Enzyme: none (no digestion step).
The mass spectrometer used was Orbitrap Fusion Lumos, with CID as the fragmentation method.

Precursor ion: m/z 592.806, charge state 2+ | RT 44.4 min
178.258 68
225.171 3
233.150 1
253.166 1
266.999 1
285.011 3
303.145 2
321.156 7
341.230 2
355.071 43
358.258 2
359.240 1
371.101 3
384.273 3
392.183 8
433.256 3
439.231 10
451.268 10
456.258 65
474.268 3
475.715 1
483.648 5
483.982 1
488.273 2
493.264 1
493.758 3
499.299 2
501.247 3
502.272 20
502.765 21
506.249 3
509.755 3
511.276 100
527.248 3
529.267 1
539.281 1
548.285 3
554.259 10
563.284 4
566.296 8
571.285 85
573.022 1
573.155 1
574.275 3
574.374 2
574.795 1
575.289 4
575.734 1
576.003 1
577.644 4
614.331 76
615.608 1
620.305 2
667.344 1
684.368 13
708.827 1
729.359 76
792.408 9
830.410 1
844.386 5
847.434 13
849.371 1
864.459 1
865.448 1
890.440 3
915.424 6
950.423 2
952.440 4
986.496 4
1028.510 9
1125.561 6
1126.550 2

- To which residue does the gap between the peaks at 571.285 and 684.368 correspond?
  Peak-to-peak difference 113.083; matches leucine or isoleucine (L/I), residue mass 113.084.

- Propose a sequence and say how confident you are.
  RLADDLYRY, probability 99%

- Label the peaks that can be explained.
  - 253.17: b2-NH3
- 321.16: y2-NH3
- 341.23: b3
- 392.18: int DLY
- 433.26: int LYR
- 439.23: b4-NH3
- 456.26: b4
- 493.26: b8-H2O(2+)
- 493.76: b8-NH3(2+)
- 501.25: y3
- 502.27: b8(2+)
- 506.25: y8-NH3(2+)
- 548.29: int DLYR
- 554.26: b5-NH3
- 571.29: b5
- 614.33: y4
- 667.34: b6-NH3
- 684.37: b6
- 729.36: y5
- 830.41: b7-NH3
- 844.39: y6
- 847.43: b7
- 915.42: y7
- 1028.51: y8

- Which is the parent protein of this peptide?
  Attractin (ATRN, O75882), residues 529 to 537.

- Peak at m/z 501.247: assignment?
  The peak at m/z 501.247 is assigned to y3, which represents the last 3 residues (YRY), charge 1+.

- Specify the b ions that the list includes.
  b3, b4, b5, b6, b7 and b8.

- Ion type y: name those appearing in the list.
  y3, y4, y5, y6, y7 and y8.